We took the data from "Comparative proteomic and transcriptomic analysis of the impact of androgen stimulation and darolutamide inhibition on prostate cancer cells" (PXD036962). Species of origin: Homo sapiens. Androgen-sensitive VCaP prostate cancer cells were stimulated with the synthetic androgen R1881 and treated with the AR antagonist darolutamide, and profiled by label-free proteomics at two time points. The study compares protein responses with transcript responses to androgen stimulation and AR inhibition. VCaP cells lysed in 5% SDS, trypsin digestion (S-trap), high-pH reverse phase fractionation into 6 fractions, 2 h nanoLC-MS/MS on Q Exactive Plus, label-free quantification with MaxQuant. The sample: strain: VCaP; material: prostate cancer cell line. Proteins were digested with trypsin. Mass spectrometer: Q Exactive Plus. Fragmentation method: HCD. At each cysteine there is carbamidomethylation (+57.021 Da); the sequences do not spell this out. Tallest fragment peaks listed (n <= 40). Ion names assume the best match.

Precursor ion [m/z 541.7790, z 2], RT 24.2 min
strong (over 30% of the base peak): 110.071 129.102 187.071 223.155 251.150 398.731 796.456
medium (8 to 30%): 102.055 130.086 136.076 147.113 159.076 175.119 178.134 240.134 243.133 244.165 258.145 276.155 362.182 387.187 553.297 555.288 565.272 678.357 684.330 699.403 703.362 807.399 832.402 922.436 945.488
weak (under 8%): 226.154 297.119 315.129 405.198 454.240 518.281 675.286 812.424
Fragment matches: y1 +K at 147.113 | y2 +E at 276.155 | y3 +E at 405.198 | y4 +L at 518.281 | y6 +GQ at 703.362 | y7 +E at 832.402 | y8 +L at 945.488 | b2 +HL at 251.150 | b5 +EGQ at 565.272 | b6 +L at 678.357 | b7 +E at 807.399 | y1-18 at 129.102 | y1-17 at 130.086 | y2-18 at 258.145 | y3-18 at 387.187 | b3-18 at 362.182 | a2 at 223.155 | EG-28 internal at 159.076 | EG internal at 187.071 | LE internal at 243.133 | EGQ-18 internal at 297.119 | EGQ internal at 315.129 | immonium E at 102.055 | immonium H at 110.071
Ranked matches: {"HLEGQLEEK": 0.99}
Calculated mass: 1081.5404 Da
Error: +2.8 ppm
Intensity explained: 72%
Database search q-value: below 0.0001
Protein match: Liprin-alpha-2 (PPFIA2, O75334)
Residues: 436-444
Taxon: Homo sapiens
Stretches of unproven order: G4-Q5